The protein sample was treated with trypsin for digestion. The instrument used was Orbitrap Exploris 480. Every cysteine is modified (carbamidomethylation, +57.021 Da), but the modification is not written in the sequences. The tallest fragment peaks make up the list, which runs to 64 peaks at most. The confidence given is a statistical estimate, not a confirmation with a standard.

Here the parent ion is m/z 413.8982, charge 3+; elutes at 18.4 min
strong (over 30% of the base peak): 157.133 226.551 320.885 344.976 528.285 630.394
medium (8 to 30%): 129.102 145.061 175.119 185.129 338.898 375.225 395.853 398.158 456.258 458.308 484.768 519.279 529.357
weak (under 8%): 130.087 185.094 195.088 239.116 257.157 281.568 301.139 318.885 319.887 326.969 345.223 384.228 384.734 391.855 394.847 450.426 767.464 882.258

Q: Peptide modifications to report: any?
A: The answer is no.

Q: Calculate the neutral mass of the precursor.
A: M = (m/z − 1.00728) × 3 = 1238.673 Da.

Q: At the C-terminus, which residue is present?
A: R = arginine.

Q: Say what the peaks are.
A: y1 +R (175.119), y3 +AV (345.223), y4 +I (458.308), y6 +TA (630.394), y7 +H (767.464), y7++ (384.228), y9++ +SG (456.258), y10++ +G (484.768), y11++ +S (528.285), b2 +AI (185.129), y2-NH3 (257.157), y7-H2O++ (375.225), y11-H2O++ (519.279), a2 (157.133), int SG (145.061), int GH (195.088), int HT (239.116)

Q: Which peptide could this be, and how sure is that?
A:
  AISGSGHTAIAVR (prob. 0.99)